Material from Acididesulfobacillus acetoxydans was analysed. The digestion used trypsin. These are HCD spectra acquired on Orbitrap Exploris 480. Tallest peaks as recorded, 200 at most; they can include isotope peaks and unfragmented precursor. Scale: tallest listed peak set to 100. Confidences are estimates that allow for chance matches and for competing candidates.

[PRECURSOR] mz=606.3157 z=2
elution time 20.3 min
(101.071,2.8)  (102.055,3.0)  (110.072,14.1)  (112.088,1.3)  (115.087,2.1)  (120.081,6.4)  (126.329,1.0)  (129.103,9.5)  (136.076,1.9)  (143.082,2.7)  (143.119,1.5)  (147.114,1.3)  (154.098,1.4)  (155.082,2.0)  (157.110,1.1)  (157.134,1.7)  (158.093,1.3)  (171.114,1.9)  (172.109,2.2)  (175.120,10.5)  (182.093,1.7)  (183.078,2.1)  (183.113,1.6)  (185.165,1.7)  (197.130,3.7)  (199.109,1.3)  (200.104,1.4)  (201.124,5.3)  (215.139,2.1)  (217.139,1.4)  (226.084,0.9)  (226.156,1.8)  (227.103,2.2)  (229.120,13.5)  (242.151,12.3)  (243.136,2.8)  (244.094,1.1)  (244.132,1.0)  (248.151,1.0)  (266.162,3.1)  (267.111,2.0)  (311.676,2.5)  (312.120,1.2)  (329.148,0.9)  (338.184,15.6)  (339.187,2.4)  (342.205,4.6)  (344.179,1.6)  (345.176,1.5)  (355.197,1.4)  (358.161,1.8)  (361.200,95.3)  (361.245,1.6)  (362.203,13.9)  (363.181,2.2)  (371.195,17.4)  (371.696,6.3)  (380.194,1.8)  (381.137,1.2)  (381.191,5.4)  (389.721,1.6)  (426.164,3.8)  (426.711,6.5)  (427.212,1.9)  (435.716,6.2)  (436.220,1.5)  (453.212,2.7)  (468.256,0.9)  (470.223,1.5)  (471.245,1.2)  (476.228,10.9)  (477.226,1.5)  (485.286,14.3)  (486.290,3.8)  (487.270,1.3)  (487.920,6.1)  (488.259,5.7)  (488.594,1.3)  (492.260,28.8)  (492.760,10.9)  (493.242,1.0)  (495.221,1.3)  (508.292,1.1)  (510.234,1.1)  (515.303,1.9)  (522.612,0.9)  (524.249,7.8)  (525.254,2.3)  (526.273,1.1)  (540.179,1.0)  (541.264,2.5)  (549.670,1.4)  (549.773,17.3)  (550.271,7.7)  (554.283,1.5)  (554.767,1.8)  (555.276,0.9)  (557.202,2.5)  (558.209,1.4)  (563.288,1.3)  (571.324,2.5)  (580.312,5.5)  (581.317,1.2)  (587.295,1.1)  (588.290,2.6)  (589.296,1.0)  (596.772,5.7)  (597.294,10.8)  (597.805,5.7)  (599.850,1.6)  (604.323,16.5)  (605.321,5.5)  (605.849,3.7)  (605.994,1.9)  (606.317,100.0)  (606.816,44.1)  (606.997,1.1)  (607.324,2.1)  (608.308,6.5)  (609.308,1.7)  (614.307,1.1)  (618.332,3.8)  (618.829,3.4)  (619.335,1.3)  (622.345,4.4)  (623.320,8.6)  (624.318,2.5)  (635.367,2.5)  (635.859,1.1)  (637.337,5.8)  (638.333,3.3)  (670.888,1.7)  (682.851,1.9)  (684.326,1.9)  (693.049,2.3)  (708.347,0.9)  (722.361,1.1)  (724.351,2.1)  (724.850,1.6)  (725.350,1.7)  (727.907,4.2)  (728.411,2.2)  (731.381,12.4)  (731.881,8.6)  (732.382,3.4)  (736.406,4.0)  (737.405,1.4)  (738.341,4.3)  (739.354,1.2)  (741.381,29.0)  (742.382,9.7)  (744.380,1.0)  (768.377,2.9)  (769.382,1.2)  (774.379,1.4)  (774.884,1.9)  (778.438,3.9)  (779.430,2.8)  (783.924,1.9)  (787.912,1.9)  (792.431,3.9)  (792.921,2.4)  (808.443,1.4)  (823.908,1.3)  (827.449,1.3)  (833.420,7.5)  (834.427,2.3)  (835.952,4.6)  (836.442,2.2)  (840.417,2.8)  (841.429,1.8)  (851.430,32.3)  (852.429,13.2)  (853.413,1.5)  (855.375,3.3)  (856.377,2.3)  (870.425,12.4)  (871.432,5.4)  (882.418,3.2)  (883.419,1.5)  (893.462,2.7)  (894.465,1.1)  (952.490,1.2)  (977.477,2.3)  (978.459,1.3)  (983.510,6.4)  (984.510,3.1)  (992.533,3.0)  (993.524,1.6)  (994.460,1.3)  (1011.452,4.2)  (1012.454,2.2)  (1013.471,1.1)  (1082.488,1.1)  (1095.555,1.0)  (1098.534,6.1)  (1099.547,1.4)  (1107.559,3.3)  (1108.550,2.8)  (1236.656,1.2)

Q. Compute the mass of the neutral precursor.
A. The m/z less the proton mass (1.00728), all multiplied by 2, is 1210.617 Da.

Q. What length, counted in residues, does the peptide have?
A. 9 residues.

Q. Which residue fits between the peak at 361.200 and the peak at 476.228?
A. A difference of 115.028 is observed; it matches aspartate (D), residue mass 115.027.

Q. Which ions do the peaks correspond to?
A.
175.120	y1 +R
361.200	y2 +W
476.228	y3 +D
604.323	y4 +K
741.381	y5 +H
371.195	y5^2+
870.425	y6 +E
435.716	y6^2+
983.510	y7 +L
492.260	y7^2+
1098.534	y8 +D
549.773	y8^2+
229.120	b2 +LD
342.205	b3 +L
471.245	b4 +E
608.308	b5 +H
736.406	b6 +K
851.430	b7 +D
157.110	y1-18
158.093	y1-17
587.295	y4-17
724.351	y5-17
426.711	y6-18^2+
541.264	y8-17^2+
833.420	b7-18
201.124	a2
580.312	a5
597.805	parent-17^2+
606.317	parent^2+
215.139	int(LE-28)
243.136	int(LE)
244.132	int(KD)
266.162	int(HK)
267.111	int(EH)
358.161	int(DLE)
380.194	int(LEH)
381.191	int(HKD)
495.221	int(DLEH)
508.292	int(LEHK)
510.234	int(EHKD)
102.055	Imm-E
110.072	Imm-H
112.088	Imm-R-17
362.203	y2 13C
371.696	y5^2+ 13C
427.212	y6-18^2+ 13C
436.220	y6^2+ 13C
477.226	y3 13C
492.760	y7^2+ 13C
550.271	y8^2+ 13C
581.317	a5 13C
605.321	y4 13C
606.816	parent^2+ 13C
609.308	b5 13C
725.350	y5-17 13C
737.405	b6 13C
742.382	y5 13C
834.427	b7-18 13C
852.429	b7 13C
871.432	y6 13C
984.510	y7 13C
1099.547	y8 13C

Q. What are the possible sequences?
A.
1) LDLEHKDWR | very high